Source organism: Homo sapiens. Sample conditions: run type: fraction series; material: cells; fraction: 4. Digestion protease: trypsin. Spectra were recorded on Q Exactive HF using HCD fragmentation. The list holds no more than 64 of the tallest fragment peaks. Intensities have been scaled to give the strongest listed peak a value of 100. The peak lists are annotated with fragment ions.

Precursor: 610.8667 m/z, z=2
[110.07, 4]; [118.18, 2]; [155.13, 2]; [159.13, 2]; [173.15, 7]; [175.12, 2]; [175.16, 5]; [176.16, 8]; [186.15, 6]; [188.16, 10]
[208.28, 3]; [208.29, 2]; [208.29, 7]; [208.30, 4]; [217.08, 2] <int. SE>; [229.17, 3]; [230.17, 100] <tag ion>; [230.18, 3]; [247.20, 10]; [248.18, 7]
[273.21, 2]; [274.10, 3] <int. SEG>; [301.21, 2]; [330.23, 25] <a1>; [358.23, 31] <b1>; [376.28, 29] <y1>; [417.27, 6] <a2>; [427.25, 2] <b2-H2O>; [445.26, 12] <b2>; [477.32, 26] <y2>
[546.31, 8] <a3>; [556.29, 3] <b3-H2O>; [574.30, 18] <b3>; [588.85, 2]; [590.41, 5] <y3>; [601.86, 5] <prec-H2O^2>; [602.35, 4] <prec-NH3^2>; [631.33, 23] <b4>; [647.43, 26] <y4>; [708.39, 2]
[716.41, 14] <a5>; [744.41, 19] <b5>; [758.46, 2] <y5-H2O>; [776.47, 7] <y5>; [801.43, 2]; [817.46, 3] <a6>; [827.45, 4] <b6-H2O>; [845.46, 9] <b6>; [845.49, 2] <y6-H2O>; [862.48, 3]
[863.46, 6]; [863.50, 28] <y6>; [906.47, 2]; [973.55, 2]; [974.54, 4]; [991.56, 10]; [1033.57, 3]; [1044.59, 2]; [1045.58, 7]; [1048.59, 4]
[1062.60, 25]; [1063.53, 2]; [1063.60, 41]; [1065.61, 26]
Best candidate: (tmt)-QSEGLTK(tmt) (99%)
Elemental formula: C47[13C]8H95N11[15N]2O17; Precursor mass error: +0.9 ppm; Bond coverage: 6 of 6; Species: Homo sapiens; Precursor neutral mass: 1219.719 Da; Order not shown by the fragments: none